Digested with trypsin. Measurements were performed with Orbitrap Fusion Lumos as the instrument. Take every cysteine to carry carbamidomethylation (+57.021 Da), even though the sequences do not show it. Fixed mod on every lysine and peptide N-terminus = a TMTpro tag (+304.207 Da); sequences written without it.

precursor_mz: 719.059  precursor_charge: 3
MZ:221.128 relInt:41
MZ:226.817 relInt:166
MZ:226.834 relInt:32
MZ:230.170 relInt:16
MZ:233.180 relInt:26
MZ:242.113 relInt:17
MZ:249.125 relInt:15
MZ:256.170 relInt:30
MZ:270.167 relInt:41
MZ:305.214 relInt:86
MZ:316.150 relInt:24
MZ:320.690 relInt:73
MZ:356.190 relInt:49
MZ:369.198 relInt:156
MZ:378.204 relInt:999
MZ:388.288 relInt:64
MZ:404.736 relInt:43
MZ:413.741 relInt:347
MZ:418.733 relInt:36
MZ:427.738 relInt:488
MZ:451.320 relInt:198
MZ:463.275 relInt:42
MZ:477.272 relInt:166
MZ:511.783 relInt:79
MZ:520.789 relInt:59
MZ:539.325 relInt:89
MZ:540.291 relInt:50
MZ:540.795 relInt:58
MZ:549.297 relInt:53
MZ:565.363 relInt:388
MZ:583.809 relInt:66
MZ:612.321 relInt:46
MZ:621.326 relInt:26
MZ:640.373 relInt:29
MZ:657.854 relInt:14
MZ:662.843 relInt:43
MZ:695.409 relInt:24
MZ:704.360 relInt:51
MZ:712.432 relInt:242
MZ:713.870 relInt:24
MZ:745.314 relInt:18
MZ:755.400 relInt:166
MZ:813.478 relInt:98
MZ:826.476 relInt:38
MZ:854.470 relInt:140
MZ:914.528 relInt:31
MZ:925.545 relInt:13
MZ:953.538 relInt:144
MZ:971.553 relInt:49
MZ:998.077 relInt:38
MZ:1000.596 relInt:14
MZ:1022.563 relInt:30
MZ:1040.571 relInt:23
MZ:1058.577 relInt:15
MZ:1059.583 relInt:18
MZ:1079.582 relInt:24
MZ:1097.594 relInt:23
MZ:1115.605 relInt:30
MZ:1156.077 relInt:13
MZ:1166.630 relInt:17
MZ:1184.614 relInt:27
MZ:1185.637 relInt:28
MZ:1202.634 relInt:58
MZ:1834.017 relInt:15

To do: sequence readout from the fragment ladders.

Precursor at m/z 719.059 and 3+, hence neutral mass 2154.155 Da.

y series | from C-terminus | start H2O + H+ (19.018):
y1 451.320: +432.302 = K(+304.21)
y2 565.363: +114.043 = N
y3 712.432: +147.069 = F
y4 813.478: +101.046 = T
y5 914.528: +101.050 = T
y6 971.553: +57.025 = G
y7 1058.577: +87.024 = S
y8 1115.605: +57.028 = G
y9 1202.634: +87.029 = S
Delta (MH+ - last y): 952.53 = residues not identified by this step

b series read N-terminus first; origin at a proton (1.007):
b2 539.325: +538.318 = a gap that may be A + Y, or F + S, or H + P, after taking off the terminal +304.21 (this step gives no order)
b3 640.373: +101.048 = T
b4 755.400: +115.027 = D
b5 854.470: +99.070 = V
b6 953.538: +99.068 = V
b7 1040.571: +87.033 = S
b8 1097.594: +57.023 = G
b9 1184.614: +87.020 = S

Combined: (538.318 Da)TDVVSGSGTTFNK. These steps give only the mass of each gap.

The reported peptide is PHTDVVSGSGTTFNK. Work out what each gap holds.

538.318: (tmtpro)-PH, 538.319 by calculation
Peptide mass: 2154.157 Da (calculated).

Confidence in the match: 99%
Ion assignments:
451.320 → y1
565.363 → y2
712.432 → y3
813.478 → y4
914.528 → y5
971.553 → y6
1058.577 → y7
1115.605 → y8
1202.634 → y9
539.325 → b2
270.167 → b2 2+
640.373 → b3
320.690 → b3 2+
755.400 → b4
378.204 → b4 2+
854.470 → b5
427.738 → b5 2+
953.538 → b6
477.272 → b6 2+
1040.571 → b7
520.789 → b7 2+
1097.594 → b8
549.297 → b8 2+
1184.614 → b9
621.326 → b10 2+
695.409 → y3-NH3
369.198 → b4-H2O 2+
418.733 → b5-H2O 2+
1022.563 → b7-H2O
511.783 → b7-H2O 2+
1079.582 → b8-H2O
540.291 → b8-H2O 2+
583.809 → b9-H2O 2+
612.321 → b10-H2O 2+
662.843 → b11-H2O 2+
826.476 → a5
925.545 → a6
221.128 → internal TF-CO
249.125 → internal TF
316.150 → internal TDV
305.214 → tag ion
540.795 → b8-H2O 2+ iso1
1059.583 → y7 iso1